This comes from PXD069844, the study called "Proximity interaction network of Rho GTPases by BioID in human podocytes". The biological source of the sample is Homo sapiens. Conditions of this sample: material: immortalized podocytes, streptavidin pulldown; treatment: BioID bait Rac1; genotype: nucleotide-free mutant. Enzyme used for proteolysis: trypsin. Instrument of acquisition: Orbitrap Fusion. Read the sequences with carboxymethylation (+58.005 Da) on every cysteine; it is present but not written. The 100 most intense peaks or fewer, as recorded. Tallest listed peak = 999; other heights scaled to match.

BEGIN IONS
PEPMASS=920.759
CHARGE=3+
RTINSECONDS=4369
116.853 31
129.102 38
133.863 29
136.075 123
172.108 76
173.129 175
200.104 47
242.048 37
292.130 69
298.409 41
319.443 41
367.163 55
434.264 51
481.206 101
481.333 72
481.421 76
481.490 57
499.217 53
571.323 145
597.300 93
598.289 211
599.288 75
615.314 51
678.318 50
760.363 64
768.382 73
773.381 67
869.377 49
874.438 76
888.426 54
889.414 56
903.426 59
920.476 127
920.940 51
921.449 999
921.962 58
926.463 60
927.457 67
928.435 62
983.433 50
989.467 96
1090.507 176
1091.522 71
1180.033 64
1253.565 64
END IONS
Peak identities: 434.264 y4 | 571.323 y5 +H | 773.381 y7 +SN(deam) | 874.438 y8 +T | 989.467 y9 +D | 1090.507 y10 +T | 1253.565 y11 +Y | 1180.033 y21^2 | 200.104 b2 +QA | 615.314 b6 | 129.102 y1-H2O | 869.377 y16-H2O^2 | 983.433 y18-NH3^2 | 499.217 b5-NH3 | 597.300 b6-H2O | 598.289 b6-NH3 | 760.363 b7-H2O | 888.426 b8-H2O | 889.414 b8-NH3 | 172.108 a2 | 292.130 internal YQ | 136.075 Imm-Y | 599.288 b6-NH3 isotope
Sequence: QATTNVYQVQTGSEYTDTSN(deam)HSSLK
Assignment confidence: 90%
Modified residues: deamidation on N20; Theoretical neutral mass: 2759.2522 Da; Bond coverage: 10 of 24; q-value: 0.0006; Precursor neutral mass: 2759.255 Da